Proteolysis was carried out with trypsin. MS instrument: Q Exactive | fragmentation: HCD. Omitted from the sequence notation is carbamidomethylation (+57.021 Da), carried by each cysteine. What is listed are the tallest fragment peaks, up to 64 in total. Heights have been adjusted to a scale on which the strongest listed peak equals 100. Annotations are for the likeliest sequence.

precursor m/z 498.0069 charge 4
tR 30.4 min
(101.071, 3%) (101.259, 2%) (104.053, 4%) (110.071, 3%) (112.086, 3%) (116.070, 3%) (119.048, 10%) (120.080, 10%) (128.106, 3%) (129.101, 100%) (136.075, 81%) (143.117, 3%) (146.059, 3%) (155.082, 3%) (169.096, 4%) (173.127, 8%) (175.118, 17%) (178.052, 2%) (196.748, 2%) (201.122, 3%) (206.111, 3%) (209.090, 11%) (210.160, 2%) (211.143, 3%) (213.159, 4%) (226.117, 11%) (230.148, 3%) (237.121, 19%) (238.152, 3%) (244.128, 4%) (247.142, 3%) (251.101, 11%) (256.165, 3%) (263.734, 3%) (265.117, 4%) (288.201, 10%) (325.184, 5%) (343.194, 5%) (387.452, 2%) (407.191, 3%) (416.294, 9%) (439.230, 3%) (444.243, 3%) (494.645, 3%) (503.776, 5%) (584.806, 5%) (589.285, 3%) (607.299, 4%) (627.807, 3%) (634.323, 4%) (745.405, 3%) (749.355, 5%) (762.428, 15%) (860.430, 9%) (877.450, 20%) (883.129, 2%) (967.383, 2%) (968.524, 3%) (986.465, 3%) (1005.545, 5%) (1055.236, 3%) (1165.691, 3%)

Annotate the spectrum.
y3: 416.29
y6: 762.43
y7: 877.45
y7^2: 439.23
y8: 1005.55
y9^2: 584.81
b2: 244.13
b3: 343.19
b4: 444.24
b5: 607.30
y1-H2O: 129.10
y6-NH3: 745.41
y7-NH3: 860.43
b2-H2O: 226.12
b3-H2O: 325.18
int. DYK: 407.19
imm(M): 104.05
imm(R-NH3): 112.09
imm(Y): 136.08

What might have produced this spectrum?
DKVTYVDYKDTNMLRK
Chance of being right: 99%

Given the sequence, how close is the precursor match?
Compared with the calculated m/z (498.0082), the error amounts to -2.6 ppm.